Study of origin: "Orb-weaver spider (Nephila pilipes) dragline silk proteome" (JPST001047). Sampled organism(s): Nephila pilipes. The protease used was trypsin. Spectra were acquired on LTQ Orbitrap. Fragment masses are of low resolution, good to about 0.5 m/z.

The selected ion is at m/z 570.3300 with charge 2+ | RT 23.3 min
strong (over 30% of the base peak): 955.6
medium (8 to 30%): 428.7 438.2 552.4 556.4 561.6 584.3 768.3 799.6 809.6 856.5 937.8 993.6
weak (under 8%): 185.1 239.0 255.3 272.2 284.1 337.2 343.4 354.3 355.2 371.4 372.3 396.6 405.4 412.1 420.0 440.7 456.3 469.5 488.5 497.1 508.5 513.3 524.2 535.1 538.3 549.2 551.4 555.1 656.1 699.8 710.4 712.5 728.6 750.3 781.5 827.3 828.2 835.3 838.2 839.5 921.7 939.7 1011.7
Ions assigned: 372.3 = y(3) +PQK; 556.4 = y(5) +PS; 712.5 = y(6) +R; 799.6 = y(7) +S; 856.5 = y(8) +G; 428.7 = y(8)++; 955.6 = y(9) +V; 535.1 = y(10)++ +I; 185.1 = b(2) +AI; 584.3 = b(6); 768.3 = b(8) +PS; 993.6 = b(10) +PQ; 538.3 = y(5)-H2O; 781.5 = y(7)-H2O; 839.5 = y(8)-NH3; 561.6 = prec-H2O++
Assignment: AIVGSRPSPQK (prob. 99%)
Modifications: none; Chemical formula: C49H86N16O15; Intensity explained: 70%; Bonds covered: 8 of 10; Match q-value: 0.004; Residues whose order the peaks leave open: P7-S8, P9-Q10